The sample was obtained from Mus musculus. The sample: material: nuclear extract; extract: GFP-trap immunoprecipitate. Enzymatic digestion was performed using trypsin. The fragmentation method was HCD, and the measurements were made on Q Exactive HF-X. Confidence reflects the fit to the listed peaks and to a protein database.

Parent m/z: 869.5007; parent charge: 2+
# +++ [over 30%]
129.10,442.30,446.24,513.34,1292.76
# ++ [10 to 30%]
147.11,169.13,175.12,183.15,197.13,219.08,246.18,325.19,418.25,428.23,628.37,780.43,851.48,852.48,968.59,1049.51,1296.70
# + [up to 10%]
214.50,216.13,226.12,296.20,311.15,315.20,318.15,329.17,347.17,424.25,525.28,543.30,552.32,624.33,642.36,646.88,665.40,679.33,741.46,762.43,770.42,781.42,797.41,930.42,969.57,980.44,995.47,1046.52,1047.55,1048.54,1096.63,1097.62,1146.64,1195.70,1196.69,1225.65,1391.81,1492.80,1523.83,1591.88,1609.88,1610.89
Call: KSMVPVQVQLDAPVVK (confidence 0.99)
Modifications: none; Formula: C78H136N20O22S; Calculated monoisotopic mass: 1736.9859 Da; Intensity explained: 80%; Observed mass: 1736.987 Da
Annotated peaks:
- y1-H2O, 129.10
- y1, 147.11
- VP-CO internal, 169.13
- VP internal, 197.13
- b2, 216.13
- SM internal, 219.08
- y2, 246.18
- VPV internal, 296.20
- SMV internal, 318.15
- PVQ internal, 325.19
- b3-H2O, 329.17
- b3, 347.17
- a4, 418.25
- VPVQ internal, 424.25
- b4-H2O, 428.23
- y4, 442.30
- b4, 446.24
- y5, 513.34
- b5-H2O, 525.28
- b5, 543.30
- PVQVQ internal, 552.32
- y6, 628.37
- b6, 642.36
- y12(2+), 646.88
- PVQVQL internal, 665.40
- b7, 770.42
- b8-H2O, 851.48
- b8-H2O 13C, 852.48
- y9, 968.59
- y10, 1096.63
- y11, 1195.70
- b11, 1225.65
- y12, 1292.76
- b12, 1296.70
- y13, 1391.81
- b14, 1492.80
- b15, 1591.88
- y15, 1609.88
- y15 13C, 1610.89